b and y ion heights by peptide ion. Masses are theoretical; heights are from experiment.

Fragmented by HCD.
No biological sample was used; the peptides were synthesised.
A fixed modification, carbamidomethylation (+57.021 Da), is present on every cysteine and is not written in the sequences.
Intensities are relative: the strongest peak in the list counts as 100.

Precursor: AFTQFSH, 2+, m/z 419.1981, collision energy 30
"156.08","100" [y1] | "219.11","33" [b2] | "243.11","73" [y2] | "259.62","5" [y4^2] | "310.15","6" [y5^2]
"390.18","64" [y3] | "518.24","24" [y4] | "619.28","93" [y5] | "766.35","6" [y6]

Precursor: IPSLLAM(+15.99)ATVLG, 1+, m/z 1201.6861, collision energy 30
"211.14","18" [b2] | "298.18","50" [b3] | "411.26","100" [b4] | "524.34","44" [b5] | "595.38","58" [b6]
"742.42","41" [b7] | "813.45","63" [b8] | "914.50","32" [b9] | "1013.57","54" [b10]

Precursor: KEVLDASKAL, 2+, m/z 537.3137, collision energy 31
"132.10","23" [y1] | "203.14","71" [y2] | "258.14","29" [b2] | "331.23","42" [y3] | "357.21","39" [b3]
"470.30","26" [b4] | "471.77","71" [b9^2] | "489.30","39" [y5] | "604.33","29" [y6] | "717.41","39" [y7]
"743.39","100" [b7] | "816.48","81" [y8] | "871.49","61" [b8] | "945.53","48" [y9]

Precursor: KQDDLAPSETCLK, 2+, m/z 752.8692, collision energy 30
"147.11","10" [y1] | "257.16","6" [b2] | "260.20","8" [y2] | "372.19","12" [b3] | "420.23","10" [y3]
"487.21","16" [b4] | "521.28","15" [y4] | "600.30","12" [b5] | "650.32","3" [y5] | "671.34","38" [b6]
"679.82","5" [b12^2] | "688.82","3" [y12^2] | "737.35","6" [y6] | "834.40","100" [y7] | "855.42","2" [b8]
"905.44","41" [y8] | "984.46","7" [b9] | "1018.52","20" [y9] | "1085.51","4" [b10] | "1133.55","13" [y10]
"1245.54","5" [b11] | "1248.58","31" [y11] | "1358.63","7" [b12] | "1376.64","12" [y12]

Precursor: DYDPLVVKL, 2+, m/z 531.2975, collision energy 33
"132.10","7" [y1] | "260.20","58" [y2] | "279.10","63" [b2] | "334.74","33" [y6^2] | "359.27","36" [y3]
"394.12","24" [b3] | "458.33","23" [y4] | "491.18","8" [b4] | "571.42","12" [y5] | "604.26","3" [b5]
"668.47","100" [y6] | "703.33","9" [b6] | "783.50","42" [y7] | "802.40","3" [b7]

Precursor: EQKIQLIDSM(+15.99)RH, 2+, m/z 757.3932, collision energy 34
"156.08","53" [y1] | "258.11","79" [b2] | "312.18","19" [y2] | "386.20","26" [b3] | "459.21","5" [y3]
"499.29","100" [b4] | "508.25","7" [y8^2] | "546.25","78" [y4] | "564.80","3" [y9^2] | "627.35","17" [b5]
"628.84","40" [y10^2] | "661.27","57" [y5] | "679.86","12" [b11^2] | "692.87","3" [y11^2] | "740.43","9" [b6]
"774.36","69" [y6] | "887.44","64" [y7] | "968.54","3" [b8] | "1015.50","84" [y8] | "1128.58","55" [y9]
"1256.68","12" [y10]

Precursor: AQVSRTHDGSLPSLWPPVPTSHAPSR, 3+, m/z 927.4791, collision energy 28
"175.12","6" [y1] | "200.10","5" [b2] | "299.17","2" [b3] | "359.20","7" [y3] | "426.72","14" [y8^2]
"430.24","3" [y4] | "476.25","2" [y9^2] | "476.73","2" [b9^2] | "520.25","12" [b10^2] | "524.78","3" [y10^2]
"542.30","2" [b5] | "567.30","3" [y5] | "573.31","100" [y11^2] | "576.79","16" [b11^2] | "625.32","4" [b12^2]
"666.35","4" [y12^2] | "668.83","16" [b13^2] | "725.38","17" [b14^2] | "780.41","4" [b7] | "818.42","12" [b15^2]
"852.43","31" [y8] | "866.94","8" [b16^2] | "895.44","23" [b8] | "951.50","4" [y9] | "1048.55","38" [y10]
"1145.61","90" [y11] | "1152.58","21" [b11] | "1331.69","8" [y12] | "1449.74","7" [b14] | "1531.80","2" [y14]
"1635.82","13" [b15]

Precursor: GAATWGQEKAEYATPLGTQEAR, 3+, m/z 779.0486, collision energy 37
"129.07","13" [b2] | "175.12","13" [y1] | "200.10","11" [b3] | "246.16","16" [y2] | "252.13","2" [y4^2]
"301.15","8" [b4] | "375.20","3" [y3] | "436.24","7" [y8^2] | "486.76","2" [y9^2] | "487.23","3" [b5]
"503.26","4" [y4] | "604.30","6" [y5] | "661.33","49" [y6] | "672.31","2" [b7] | "682.32","3" [b13^2]
"774.41","29" [y7] | "871.46","100" [y8] | "972.51","16" [y9] | "1000.48","4" [b10] | "1043.55","10" [y10]
"1129.53","9" [b11] | "1206.61","6" [y11] | "1292.59","2" [b12] | "1335.65","3" [y12] | "1406.69","5" [y13]

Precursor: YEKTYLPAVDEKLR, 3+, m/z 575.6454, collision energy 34
"175.12","21" [y1] | "208.65","2" [y3^2] | "273.17","7" [y4^2] | "288.20","12" [y2] | "293.11","17" [b2]
"330.69","12" [y5^2] | "343.16","2" [b5^2] | "380.22","16" [y6^2] | "399.71","2" [b6^2] | "415.74","8" [y7^2]
"416.30","22" [y3] | "421.21","7" [b3] | "448.23","7" [b7^2] | "464.27","100" [y8^2] | "483.75","2" [b8^2]
"520.81","12" [y9^2] | "522.26","10" [b4] | "545.34","45" [y4] | "602.34","3" [y10^2] | "652.86","4" [y11^2]
"660.37","84" [y5] | "685.32","13" [b5] | "716.91","9" [y12^2] | "759.44","50" [y6] | "798.40","22" [b6]
"830.47","42" [y7] | "927.53","85" [y8] | "966.49","8" [b8] | "1040.61","5" [y9] | "1203.67","4" [y10]
"1304.72","3" [y11]

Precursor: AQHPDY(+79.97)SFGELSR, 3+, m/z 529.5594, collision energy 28
"175.12","8" [y1] | "262.15","12" [y2] | "281.15","2" [y5^2] | "337.16","9" [b3] | "354.69","5" [y6^2]
"375.24","27" [y3] | "396.64","3" [b6^2] | "440.16","9" [b7^2] | "504.28","19" [y4] | "549.24","6" [b5]
"561.30","100" [y5] | "625.76","2" [y10^2] | "708.37","12" [y6] | "792.27","7" [b6] | "795.40","6" [y7]
"879.30","25" [b7] | "1083.39","5" [b9] | "1212.44","2" [b10]

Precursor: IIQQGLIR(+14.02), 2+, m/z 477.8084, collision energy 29
"189.13","14" [y1] | "227.18","26" [b2] | "302.22","20" [y2] | "355.23","10" [b3] | "364.72","11" [y6^2]
"415.30","4" [y3] | "421.27","6" [y7^2] | "472.32","51" [y4] | "600.38","54" [y5] | "728.44","100" [y6]
"841.53","14" [y7]